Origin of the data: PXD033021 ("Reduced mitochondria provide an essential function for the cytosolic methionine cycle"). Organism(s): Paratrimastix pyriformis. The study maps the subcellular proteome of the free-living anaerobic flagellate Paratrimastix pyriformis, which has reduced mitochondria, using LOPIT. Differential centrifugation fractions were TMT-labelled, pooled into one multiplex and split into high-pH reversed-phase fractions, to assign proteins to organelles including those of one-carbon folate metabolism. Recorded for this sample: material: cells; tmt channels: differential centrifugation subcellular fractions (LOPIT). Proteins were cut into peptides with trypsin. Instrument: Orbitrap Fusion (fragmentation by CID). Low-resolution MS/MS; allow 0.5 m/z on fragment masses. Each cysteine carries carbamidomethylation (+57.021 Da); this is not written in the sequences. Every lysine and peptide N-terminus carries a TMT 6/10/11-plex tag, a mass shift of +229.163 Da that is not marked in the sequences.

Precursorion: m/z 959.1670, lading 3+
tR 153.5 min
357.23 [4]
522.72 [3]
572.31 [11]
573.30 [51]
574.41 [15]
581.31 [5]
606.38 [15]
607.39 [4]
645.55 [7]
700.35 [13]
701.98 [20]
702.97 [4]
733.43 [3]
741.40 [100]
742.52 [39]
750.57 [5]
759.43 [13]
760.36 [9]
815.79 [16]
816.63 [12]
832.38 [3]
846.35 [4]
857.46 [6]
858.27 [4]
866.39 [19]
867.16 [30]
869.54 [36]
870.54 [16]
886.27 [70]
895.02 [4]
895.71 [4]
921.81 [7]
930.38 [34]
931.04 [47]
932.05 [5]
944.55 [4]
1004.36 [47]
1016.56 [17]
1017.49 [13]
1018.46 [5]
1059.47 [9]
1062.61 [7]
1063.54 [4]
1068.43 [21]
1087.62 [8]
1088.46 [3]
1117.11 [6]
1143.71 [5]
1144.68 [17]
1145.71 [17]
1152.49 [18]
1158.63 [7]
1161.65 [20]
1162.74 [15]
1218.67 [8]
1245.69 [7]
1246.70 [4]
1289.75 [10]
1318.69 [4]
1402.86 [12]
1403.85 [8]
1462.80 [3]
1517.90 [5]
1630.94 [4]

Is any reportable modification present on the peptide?
No, nothing to report.

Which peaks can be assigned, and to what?
y5 (573.30); y7 +PA (741.40); y8 +Q (869.54); y9 +F (1016.56); y10 +A (1087.62); y11 +G (1144.68); y12 +T (1245.69); b4 (606.38); b6 +PE (832.38); b8 +ET (1062.61); b9 +V (1161.65); b10 +Q (1289.75); b11 +L (1402.86); b11²⁺ (701.98); b12 +D (1517.90); b12²⁺ (759.43); b13 +L (1630.94); b13²⁺ (815.79); b14²⁺ +T (866.39); b15²⁺ +G (895.02); b16²⁺ +A (930.38); b17²⁺ +F (1004.36); b18²⁺ +Q (1068.43); b20²⁺ +PA (1152.49); b12-H2O²⁺ (750.57); b15-H2O²⁺ (886.27); y5+i (574.41); b4+i (607.39); y7+i (742.52); y8+i (870.54); y9+i (1017.49); b8+i (1063.54); y10+i (1088.46); b9+i (1162.74); y12+i (1246.70); b11+i (1403.85)

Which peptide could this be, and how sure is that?
TFGAPEETVQLDLTGAFQPAPGPFR (0.99)

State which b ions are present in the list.
b4, b6, b8, b9, b10, b11, b12, b13, b14, b15, b16, b17, b18 and b20.

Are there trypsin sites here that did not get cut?
None present.

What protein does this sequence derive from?
Long chain acyl-CoA synthetase 7 (PAPYR_4193, A0ABQ8UP42), residues 450 to 474.

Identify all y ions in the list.
y5, y7, y8, y9, y10, y11 and y12.